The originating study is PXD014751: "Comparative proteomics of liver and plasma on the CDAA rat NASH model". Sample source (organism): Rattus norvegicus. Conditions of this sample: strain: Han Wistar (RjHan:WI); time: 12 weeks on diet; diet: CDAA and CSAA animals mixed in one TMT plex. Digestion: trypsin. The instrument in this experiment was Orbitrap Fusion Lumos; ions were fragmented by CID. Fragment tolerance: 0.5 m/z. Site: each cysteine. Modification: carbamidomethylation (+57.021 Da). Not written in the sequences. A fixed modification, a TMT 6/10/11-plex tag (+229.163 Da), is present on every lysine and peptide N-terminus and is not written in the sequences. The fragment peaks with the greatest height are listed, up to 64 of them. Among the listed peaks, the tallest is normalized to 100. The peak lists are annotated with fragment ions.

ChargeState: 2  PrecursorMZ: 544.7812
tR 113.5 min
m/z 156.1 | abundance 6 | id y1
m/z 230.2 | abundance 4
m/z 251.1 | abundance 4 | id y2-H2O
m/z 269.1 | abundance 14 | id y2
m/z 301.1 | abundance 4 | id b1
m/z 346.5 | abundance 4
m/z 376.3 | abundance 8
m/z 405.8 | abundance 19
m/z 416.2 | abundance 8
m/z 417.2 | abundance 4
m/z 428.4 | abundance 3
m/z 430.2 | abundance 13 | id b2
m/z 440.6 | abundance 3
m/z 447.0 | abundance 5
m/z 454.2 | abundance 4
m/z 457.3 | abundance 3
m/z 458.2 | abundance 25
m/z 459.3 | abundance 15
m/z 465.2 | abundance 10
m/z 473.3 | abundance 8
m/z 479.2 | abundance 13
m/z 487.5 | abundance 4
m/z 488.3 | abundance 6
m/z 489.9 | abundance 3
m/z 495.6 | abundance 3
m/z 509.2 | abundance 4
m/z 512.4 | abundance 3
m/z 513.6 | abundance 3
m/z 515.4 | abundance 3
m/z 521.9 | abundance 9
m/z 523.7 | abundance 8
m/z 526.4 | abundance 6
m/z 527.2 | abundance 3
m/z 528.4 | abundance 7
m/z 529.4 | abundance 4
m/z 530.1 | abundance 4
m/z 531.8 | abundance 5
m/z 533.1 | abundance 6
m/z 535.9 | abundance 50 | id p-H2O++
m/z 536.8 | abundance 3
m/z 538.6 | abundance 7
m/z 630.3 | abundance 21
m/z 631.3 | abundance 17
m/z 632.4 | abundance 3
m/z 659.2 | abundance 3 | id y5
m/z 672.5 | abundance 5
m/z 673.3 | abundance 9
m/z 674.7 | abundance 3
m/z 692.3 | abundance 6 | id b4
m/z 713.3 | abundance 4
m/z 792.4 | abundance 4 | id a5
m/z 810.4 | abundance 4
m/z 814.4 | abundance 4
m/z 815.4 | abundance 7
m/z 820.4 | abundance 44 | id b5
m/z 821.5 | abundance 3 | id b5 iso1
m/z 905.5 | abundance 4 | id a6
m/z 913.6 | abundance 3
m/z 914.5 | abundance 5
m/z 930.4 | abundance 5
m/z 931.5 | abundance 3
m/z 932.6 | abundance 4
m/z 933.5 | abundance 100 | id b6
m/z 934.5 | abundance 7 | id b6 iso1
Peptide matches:
1. AEDFQLH (strong, 90%)
Elemental formula: C46[13C]4H74N11[15N]O15
Calculated monoisotopic mass: 1087.5501 Da
Explained intensity: 45%
Bond coverage: 5 of 6
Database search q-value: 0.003
Protein match: Non-selective voltage-gated ion channel VDAC3 (Vdac3, Q9R1Z0)
Protein positions: 175-181
Species: Rattus norvegicus